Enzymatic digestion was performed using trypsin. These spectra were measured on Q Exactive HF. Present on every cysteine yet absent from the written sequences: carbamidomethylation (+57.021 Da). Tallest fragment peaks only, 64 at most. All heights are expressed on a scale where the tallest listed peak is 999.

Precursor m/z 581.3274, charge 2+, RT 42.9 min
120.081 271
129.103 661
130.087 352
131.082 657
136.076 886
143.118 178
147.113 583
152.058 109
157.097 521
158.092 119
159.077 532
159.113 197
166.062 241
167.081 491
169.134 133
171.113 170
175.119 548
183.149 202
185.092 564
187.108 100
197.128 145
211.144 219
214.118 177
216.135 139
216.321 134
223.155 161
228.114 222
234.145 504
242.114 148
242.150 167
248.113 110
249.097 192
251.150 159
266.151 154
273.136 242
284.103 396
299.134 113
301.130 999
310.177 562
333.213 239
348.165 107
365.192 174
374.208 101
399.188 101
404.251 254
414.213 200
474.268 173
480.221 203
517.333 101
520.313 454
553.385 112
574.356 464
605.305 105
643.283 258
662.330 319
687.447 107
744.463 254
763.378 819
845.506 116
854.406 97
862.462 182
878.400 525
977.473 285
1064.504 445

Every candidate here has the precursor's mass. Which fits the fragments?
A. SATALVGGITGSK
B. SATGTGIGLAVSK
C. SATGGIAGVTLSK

B
A count of matched b and y ions gives 4 for A, 10 for B and 4 for C.

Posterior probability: 0.99
Peaks accounted for: 129.103: y1-H2O, 131.082: a2, 147.113: y1, 159.077: b2, 234.145: y2, 574.356: y6, 130.087: y1-NH3, 404.251: y4, 744.463: y8, 333.213: y3, 242.150: int. GLA, 242.114: b3-H2O, 216.135: y2-H2O, 845.506: y9, 299.134: b4-H2O, 687.447: y7, 517.333: y5
Looks chimeric with: YHLNDPIYK (2+, m/z 581.80): 301.130: b2, 310.177: y2, 414.213: b3, 520.313: y4, 643.283: b5, 862.462: y7